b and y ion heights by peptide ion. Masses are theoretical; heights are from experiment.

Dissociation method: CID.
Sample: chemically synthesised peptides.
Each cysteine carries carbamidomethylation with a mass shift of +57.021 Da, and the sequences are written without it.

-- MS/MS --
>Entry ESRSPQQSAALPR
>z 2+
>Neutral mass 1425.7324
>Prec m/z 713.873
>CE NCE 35
m/z (Th)	rel_int	Annotation
272.172	0.05	y2
373.183	0.04	b3
385.256	0.02	y3
456.293	0.03	y4
460.215	0.03	b4
484.270	0.02	y9^2
521.749	0.01	b10^2
527.330	0.04	y5
605.836	0.03	y11^2
614.362	0.06	y6
649.352	1.00	y12^2
685.326	0.01	b6
742.421	0.04	y7
813.385	0.02	b7
870.479	0.01	y8
967.532	0.17	y9
971.454	0.01	b9
1042.491	0.04	b10
1054.564	0.13	y10
1155.575	0.10	b11
1252.628	0.02	b12

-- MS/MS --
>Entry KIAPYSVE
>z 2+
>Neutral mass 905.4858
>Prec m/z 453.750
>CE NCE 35
m/z (Th)	rel_int	Annotation
148.060	0.30	y1
242.186	0.06	b2
247.129	0.11	y2
313.223	0.68	b3
334.161	0.06	y3
380.224	0.10	b7^2
410.276	0.03	b4
497.224	0.02	y4
573.340	0.11	b5
594.277	1.00	y5
660.372	0.21	b6
665.314	0.15	y6
759.440	0.99	b7
778.398	0.03	y7

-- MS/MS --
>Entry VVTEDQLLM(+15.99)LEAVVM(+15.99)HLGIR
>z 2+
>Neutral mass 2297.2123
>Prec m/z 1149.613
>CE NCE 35
m/z (Th)	rel_int	Annotation
345.224	0.16	y3
458.309	0.19	y4
544.261	0.07	b5
595.367	0.40	y5
672.320	0.07	b6
742.403	0.51	y6
757.415	0.05	y13^2
785.404	0.21	b7
813.957	0.16	y14^2
841.471	0.98	y7
877.986	0.39	y15^2
898.488	0.26	b8
920.963	0.02	b16^2
935.500	0.09	y16^2
940.540	0.49	y8
977.505	0.05	b17^2
1000.021	0.11	y17^2
1006.016	0.07	b18^2
1011.577	1.00	y9
1045.523	0.19	b9
1050.545	0.47	y18^2
1062.558	0.04	b19^2
1100.079	0.14	y19^2
1140.619	0.75	y10
1158.608	0.14	b10
1253.703	0.63	y11
1287.650	0.19	b11
1358.687	0.28	b12
1400.739	0.54	y12
1457.756	0.25	b13
1513.823	0.44	y13
1556.824	0.12	b14
1626.907	0.16	y14
1703.859	0.02	b15
1754.966	0.04	y15
1840.918	0.09	b16
1869.993	0.04	y16
1954.002	0.28	b17

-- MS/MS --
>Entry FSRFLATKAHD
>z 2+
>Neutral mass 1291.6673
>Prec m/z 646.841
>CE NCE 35
m/z (Th)	rel_int	Annotation
271.104	0.10	y2
342.141	0.06	y3
378.206	0.03	y7^2
391.209	0.03	b3
470.236	0.02	y4
511.793	0.03	b9^2
538.277	0.01	b4
571.283	0.08	y5
573.307	0.02	y10^2
580.322	1.00	b10^2
722.398	0.04	b6
823.446	0.03	b7
902.473	0.02	y8
951.541	0.17	b8
1022.578	0.17	b9

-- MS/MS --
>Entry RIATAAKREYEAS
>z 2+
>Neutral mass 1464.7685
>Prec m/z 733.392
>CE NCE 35
m/z (Th)	rel_int	Annotation
270.192	0.03	b2
292.679	0.02	b6^2
341.230	0.02	b3
434.777	0.20	b8^2
442.277	0.03	b4
469.193	0.06	y4
477.238	0.03	y8^2
499.299	0.30	b9^2
513.314	0.15	b5
563.280	0.04	y10^2
580.830	0.16	b10^2
584.352	0.20	b6
598.799	0.08	y11^2
645.352	1.00	b11^2
655.341	0.10	y12^2
680.870	0.57	b12^2
712.446	0.29	b7
754.337	0.13	y6
882.432	0.08	y7
953.469	0.10	y8
1024.506	0.09	y9
1125.553	0.07	y10
1196.591	0.18	y11
1309.675	0.25	y12

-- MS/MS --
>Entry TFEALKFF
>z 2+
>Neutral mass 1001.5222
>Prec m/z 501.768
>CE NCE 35
m/z (Th)	rel_int	Annotation
166.086	0.28	y1
249.123	0.46	b2
277.670	0.01	y4^2
313.155	0.31	y2
378.166	0.17	b3
419.229	0.64	b7^2
441.250	0.25	y3
449.203	0.17	b4
451.245	0.06	y7^2
554.334	0.14	y4
562.287	0.16	b5
625.371	0.25	y5
690.382	0.13	b6
754.413	1.00	y6
837.451	0.42	b7